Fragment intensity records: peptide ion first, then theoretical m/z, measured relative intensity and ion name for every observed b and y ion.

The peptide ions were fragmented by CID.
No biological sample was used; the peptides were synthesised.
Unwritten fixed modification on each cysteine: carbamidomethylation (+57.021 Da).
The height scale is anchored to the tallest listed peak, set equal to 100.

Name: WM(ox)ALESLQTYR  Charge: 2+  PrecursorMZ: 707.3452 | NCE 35
334.122[22.9] (b2)
338.182[6.5] (y2)
384.206[1.2] (y6^2+)
405.159[18.6] (b3)
439.230[22.8] (y3)
505.269[5.0] (y8^2+)
518.243[28.0] (b4)
567.289[41.5] (y4)
614.306[11.3] (y10^2+)
647.286[27.6] (b5)
680.373[25.2] (y5)
734.318[4.2] (b6)
767.405[52.8] (y6)
847.402[11.5] (b7)
896.447[53.6] (y7)
975.460[8.3] (b8)
1009.531[30.1] (y8)
1076.508[1.8] (b9)
1080.568[100.0] (y9)
1227.604[4.2] (y10)
1239.571[6.1] (b10)

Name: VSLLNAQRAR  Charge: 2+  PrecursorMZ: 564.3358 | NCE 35
175.119[60.1] (y1)
187.108[12.6] (b2)
246.156[36.3] (y2)
300.192[30.5] (b3)
301.180[10.5] (y5^2+)
358.202[21.2] (y6^2+)
402.257[15.7] (y3)
413.276[20.8] (b4)
414.744[39.0] (y7^2+)
471.286[79.5] (y8^2+)
477.280[11.6] (b9^2+)
514.802[85.3] (y9^2+)
527.319[25.1] (b5)
530.316[24.4] (y4)
598.356[7.9] (b6)
601.353[35.3] (y5)
715.396[66.5] (y6)
726.414[10.8] (b7)
828.480[23.0] (y7)
882.516[59.2] (b8)
941.564[7.9] (y8)
953.553[100.0] (b9)
1028.596[2.7] (y9)

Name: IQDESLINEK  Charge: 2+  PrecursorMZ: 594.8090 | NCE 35
242.150[20.5] (b2)
276.155[2.8] (y2)
357.177[6.1] (b3)
390.198[22.4] (y3)
416.724[0.5] (y7^2+)
474.238[0.9] (y8^2+)
486.219[5.9] (b4)
503.282[10.7] (y4)
538.267[12.2] (y9^2+)
573.251[3.0] (b5)
616.366[5.3] (y5)
686.336[4.3] (b6)
703.398[15.5] (y6)
799.420[7.7] (b7)
832.441[12.6] (y7)
913.463[2.3] (b8)
947.468[100.0] (y8)
1042.505[2.1] (b9)
1075.527[3.3] (y9)

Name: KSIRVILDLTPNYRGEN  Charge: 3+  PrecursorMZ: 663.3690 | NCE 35
216.134[0.3] (b2)
243.163[4.1] (b4^2+)
262.103[0.8] (y2)
319.125[0.5] (y3)
329.218[0.4] (b3)
349.240[2.7] (b6^2+)
376.670[0.5] (y6^2+)
405.782[2.9] (b7^2+)
425.196[64.9] (y7^2+)
463.295[13.0] (b8^2+)
475.720[11.4] (y8^2+)
485.319[1.6] (b4)
519.837[14.5] (b9^2+)
532.262[6.7] (y9^2+)
570.361[63.6] (b10^2+)
584.388[4.7] (b5)
589.775[4.5] (y10^2+)
618.887[5.3] (b11^2+)
638.289[8.0] (y5)
646.318[17.4] (y11^2+)
675.909[1.5] (b12^2+)
697.472[3.7] (b6)
752.332[9.9] (y6)
752.394[9.9] (y13^2+)
757.440[2.2] (b13^2+)
810.556[4.3] (b7)
830.444[2.4] (y14^2+)
835.491[5.5] (b14^2+)
849.385[100.0] (y7)
886.986[1.2] (y15^2+)
925.583[7.8] (b8)
928.523[18.3] (b16^2+)
930.502[24.2] (y16^2+)
950.433[12.3] (y8)
1038.667[6.7] (b9)
1063.517[5.3] (y9)
1139.715[17.0] (b10)
1178.544[1.8] (y10)
1291.628[0.3] (y11)

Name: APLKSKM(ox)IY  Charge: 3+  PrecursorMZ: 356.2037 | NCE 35
169.097[3.5] (b2)
182.081[8.1] (y1)
205.642[0.1] (b4^2+)
249.158[0.2] (b5^2+)
282.181[0.5] (b3)
285.651[0.2] (y4^2+)
295.165[0.6] (y2)
313.205[0.2] (b6^2+)
329.167[2.0] (y5^2+)
386.723[0.4] (b7^2+)
393.215[1.8] (y6^2+)
410.276[0.6] (b4)
442.201[0.6] (y3)
443.265[13.4] (b8^2+)
449.757[45.4] (y7^2+)
497.308[0.3] (b5)
498.283[100.0] (y8^2+)
570.296[0.2] (y4)
625.403[0.3] (b6)
657.328[1.1] (y5)
772.439[0.1] (b7)
785.423[0.3] (y6)

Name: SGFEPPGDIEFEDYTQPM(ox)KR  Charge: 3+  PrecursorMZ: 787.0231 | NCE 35
274.155[1.0] (y4^2+)
292.129[2.4] (b3)
303.214[0.1] (y2)
338.184[0.1] (y5^2+)
388.708[0.4] (y6^2+)
421.172[5.8] (b4)
450.249[0.2] (y3)
470.239[0.6] (y7^2+)
518.225[1.6] (b5)
547.302[0.5] (y4)
592.274[0.3] (y9^2+)
665.808[0.5] (y10^2+)
672.299[0.5] (b7)
675.361[0.4] (y5)
730.330[1.8] (y11^2+)
776.408[0.1] (y6)
844.385[0.5] (y13^2+)
872.896[1.0] (y14^2+)
900.410[0.2] (b9)
921.422[8.4] (y15^2+)
939.472[0.5] (y7)
969.949[100.0] (y16^2+)
1029.452[0.2] (b10)
1034.470[8.1] (y17^2+)
1054.499[0.2] (y8)
1092.975[0.4] (b19^2+)
1108.004[1.1] (y18^2+)
1136.515[0.2] (y19^2+)
1176.521[0.1] (b11)
1183.541[0.3] (y9)
1330.610[0.1] (y10)
1420.590[0.1] (b13)
1572.736[0.1] (y12)
1744.785[0.1] (y14)

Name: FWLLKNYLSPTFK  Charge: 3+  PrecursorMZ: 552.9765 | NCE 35
246.644[1.0] (y4^2+)
290.160[2.7] (y5^2+)
294.181[0.5] (y2)
334.155[21.9] (b2)
346.703[0.9] (y6^2+)
395.229[1.1] (y3)
401.734[0.4] (b6^2+)
428.234[1.1] (y7^2+)
447.239[5.9] (b3)
483.266[4.9] (b7^2+)
485.256[2.2] (y8^2+)
492.282[8.2] (y4)
539.808[10.2] (b8^2+)
549.303[0.1] (y9^2+)
560.323[3.1] (b4)
579.314[27.6] (y5)
583.324[2.0] (b9^2+)
605.845[17.9] (y10^2+)
662.387[100.0] (y11^2+)
688.418[2.0] (b5)
692.398[8.4] (y6)
755.427[7.4] (y12^2+)
755.908[7.4] (b12^2+)
802.461[1.4] (b6)
855.461[2.6] (y7)
965.524[3.1] (b7)
969.504[1.3] (y8)
1078.608[0.8] (b8)
1097.599[0.1] (y9)
1165.641[0.2] (b9)
1323.767[0.1] (y11)